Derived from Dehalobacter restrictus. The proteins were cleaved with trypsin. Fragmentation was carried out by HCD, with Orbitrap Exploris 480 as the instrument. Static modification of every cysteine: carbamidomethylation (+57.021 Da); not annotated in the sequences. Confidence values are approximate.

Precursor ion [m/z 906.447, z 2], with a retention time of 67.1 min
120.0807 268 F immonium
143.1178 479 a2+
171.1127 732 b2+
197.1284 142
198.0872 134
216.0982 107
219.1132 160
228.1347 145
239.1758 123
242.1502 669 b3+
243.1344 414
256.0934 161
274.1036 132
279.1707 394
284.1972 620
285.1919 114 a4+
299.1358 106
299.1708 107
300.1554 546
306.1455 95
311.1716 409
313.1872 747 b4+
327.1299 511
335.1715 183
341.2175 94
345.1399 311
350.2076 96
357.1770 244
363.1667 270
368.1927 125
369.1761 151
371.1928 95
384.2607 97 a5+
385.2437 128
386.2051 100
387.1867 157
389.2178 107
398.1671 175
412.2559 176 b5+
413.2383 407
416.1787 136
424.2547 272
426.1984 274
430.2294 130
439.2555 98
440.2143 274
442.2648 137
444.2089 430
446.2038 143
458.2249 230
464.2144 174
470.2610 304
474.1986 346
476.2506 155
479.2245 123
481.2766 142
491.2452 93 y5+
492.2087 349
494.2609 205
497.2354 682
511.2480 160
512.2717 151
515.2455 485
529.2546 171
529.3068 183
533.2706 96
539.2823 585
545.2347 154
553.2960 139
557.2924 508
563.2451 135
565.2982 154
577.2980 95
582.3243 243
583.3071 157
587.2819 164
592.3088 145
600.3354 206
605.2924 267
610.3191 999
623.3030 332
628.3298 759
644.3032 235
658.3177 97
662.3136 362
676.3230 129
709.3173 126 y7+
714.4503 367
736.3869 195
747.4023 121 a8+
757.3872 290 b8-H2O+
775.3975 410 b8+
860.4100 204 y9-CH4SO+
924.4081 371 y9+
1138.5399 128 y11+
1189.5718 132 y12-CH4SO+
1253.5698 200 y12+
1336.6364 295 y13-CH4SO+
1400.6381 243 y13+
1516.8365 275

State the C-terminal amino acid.
K = lysine.

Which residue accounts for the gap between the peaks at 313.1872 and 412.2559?
The residue matching the gap of 99.0687 is valine (V), residue mass 99.0684.

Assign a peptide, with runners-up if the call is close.
1) AVAAVFDTISQAM[Oxidation]ASGEK: 99%

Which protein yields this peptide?
Integration host factor subunit alpha (GQ588_01185, A0A857DEZ4), residues 24 to 41.

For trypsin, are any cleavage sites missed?
There are none.

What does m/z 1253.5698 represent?
The identity of the m/z 1253.5698 peak is y12+: the last 12 residues (DTISQAMASGEK), charge 1+.